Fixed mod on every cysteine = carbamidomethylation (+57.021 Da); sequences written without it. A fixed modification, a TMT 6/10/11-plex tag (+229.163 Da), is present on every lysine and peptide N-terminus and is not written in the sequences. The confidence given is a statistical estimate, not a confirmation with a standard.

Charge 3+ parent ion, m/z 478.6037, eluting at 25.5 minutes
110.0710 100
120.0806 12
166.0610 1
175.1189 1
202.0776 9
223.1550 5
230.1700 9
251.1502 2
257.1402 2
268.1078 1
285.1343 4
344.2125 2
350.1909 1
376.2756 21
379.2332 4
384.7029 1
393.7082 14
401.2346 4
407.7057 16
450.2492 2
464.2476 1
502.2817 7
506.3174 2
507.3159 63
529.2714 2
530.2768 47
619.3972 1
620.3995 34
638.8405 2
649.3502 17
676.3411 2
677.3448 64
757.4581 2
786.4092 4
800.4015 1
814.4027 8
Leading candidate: NGEFHIMK
Estimated confidence: near certain
Competing matches: none
Formula: C59[13C]8H106N14[15N]2O16S
Precursor mass error: -0.7 ppm
Matched intensity: 91%
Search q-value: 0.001
Observed mass: 1432.789 Da
Fragment annotation:
* 110.0710 = immonium H
* 120.0806 = immonium F
* 223.1550 = HI-CO internal
* 230.1700 = cleaved tag
* 251.1502 = HI internal
* 257.1402 = FH-CO internal
* 285.1343 = FH internal
* 344.2125 = b1
* 376.2756 = y1
* 379.2332 = y4++
* 401.2346 = b2
* 407.7057 = b5++
* 464.2476 = b6++
* 502.2817 = a3
* 507.3159 = y2
* 530.2768 = b3
* 620.3995 = y3
* 649.3502 = a4
* 677.3448 = b4
* 757.4581 = y4
* 786.4092 = a5
* 814.4027 = b5

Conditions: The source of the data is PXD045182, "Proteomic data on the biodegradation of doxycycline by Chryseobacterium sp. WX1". The biological material was derived from Chryseobacterium sp. P567. Conditions of this sample: strain: WX1; material: cells; time: 24 h; medium: doxycycline degradation medium. Digestion was done with trypsin. MS/MS on Orbitrap Exploris 480, fragmentation by HCD.